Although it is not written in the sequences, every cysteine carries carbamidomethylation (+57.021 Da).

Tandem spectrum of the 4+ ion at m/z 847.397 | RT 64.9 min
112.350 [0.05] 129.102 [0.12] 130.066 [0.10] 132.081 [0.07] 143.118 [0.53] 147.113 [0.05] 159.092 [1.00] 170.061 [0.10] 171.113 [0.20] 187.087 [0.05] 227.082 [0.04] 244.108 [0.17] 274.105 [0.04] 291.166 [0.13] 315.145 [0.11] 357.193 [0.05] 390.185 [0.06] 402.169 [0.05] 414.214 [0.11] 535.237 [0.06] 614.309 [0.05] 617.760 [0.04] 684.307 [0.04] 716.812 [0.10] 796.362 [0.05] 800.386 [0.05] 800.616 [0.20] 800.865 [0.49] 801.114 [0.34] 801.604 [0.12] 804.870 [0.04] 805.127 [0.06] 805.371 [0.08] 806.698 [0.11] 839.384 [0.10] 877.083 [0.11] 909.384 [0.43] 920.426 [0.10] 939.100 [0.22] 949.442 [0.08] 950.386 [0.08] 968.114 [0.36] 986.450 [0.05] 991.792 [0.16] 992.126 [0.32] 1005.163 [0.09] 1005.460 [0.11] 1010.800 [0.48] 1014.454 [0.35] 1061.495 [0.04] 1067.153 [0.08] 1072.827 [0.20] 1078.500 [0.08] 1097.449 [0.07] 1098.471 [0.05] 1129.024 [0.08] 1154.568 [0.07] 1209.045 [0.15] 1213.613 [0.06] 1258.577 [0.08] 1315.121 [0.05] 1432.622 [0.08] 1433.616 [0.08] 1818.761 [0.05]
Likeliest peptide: AVWGASGELVCTKPIPCQPTHFWNDEN(+0.98)GSK
Assignment confidence: highly likely
Other possibilities: n/a
Modifications: deamidation on N27
Chemical formula: C149H220N40O47S2
Monoisotopic mass: 3385.5496 Da
Bond coverage: 19 of 29
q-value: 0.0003
Species: Mus musculus
Precursor neutral mass: 3385.559 Da
Annotation:
112.350 [0.05](n/a) 129.102 [0.12](y1-H2O) 130.066 [0.10](n/a) 132.081 [0.07](n/a) 143.118 [0.53](a2) 147.113 [0.05](y1) 159.092 [1.00](imm. W) 170.061 [0.10](n/a) 171.113 [0.20](b2) 187.087 [0.05](n/a) 227.082 [0.04](n/a) 244.108 [0.17](int WG) 274.105 [0.04](int SGE) 291.166 [0.13](y3) 315.145 [0.11](int WGA) 357.193 [0.05](b3) 390.185 [0.06](n/a) 402.169 [0.05](n/a) 414.214 [0.11](b4) 535.237 [0.06](y5) 614.309 [0.05](n/a) 617.760 [0.04](y10++) 684.307 [0.04](n/a) 716.812 [0.10](y12++) 796.362 [0.05](n/a) 800.386 [0.05](n/a) 800.616 [0.20](n/a) 800.865 [0.49](n/a) 801.114 [0.34](n/a) 801.604 [0.12](n/a) 804.870 [0.04](y28++++) 805.127 [0.06](y28++++ M+1) 805.371 [0.08](y28++++ M+2) 806.698 [0.11](n/a) 839.384 [0.10](y21+++) 877.083 [0.11](y22+++) 909.384 [0.43](y15++) 920.426 [0.10](n/a) 939.100 [0.22](y24+++) 949.442 [0.08](n/a) 950.386 [0.08](y8) 968.114 [0.36](y25+++) 986.450 [0.05](n/a) 991.792 [0.16](y26+++) 992.126 [0.32](y26+++ M+1) 1005.163 [0.09](n/a) 1005.460 [0.11](n/a) 1010.800 [0.48](y27+++) 1014.454 [0.35](y17++) 1061.495 [0.04](n/a) 1067.153 [0.08](n/a) 1072.827 [0.20](y28+++) 1078.500 [0.08](y18++) 1097.449 [0.07](y9) 1098.471 [0.05](n/a) 1129.024 [0.08](y19++) 1154.568 [0.07](n/a) 1209.045 [0.15](y20++) 1213.613 [0.06](n/a) 1258.577 [0.08](y21++) 1315.121 [0.05](y22++) 1432.622 [0.08](y12) 1433.616 [0.08](y12 M+1) 1818.761 [0.05](n/a)

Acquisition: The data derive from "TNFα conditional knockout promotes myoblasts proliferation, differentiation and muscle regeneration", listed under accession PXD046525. The sample is from Mus musculus. The peptides come from proteins digested with trypsin. Fragmentation by HCD; spectra measured on Orbitrap Exploris 480.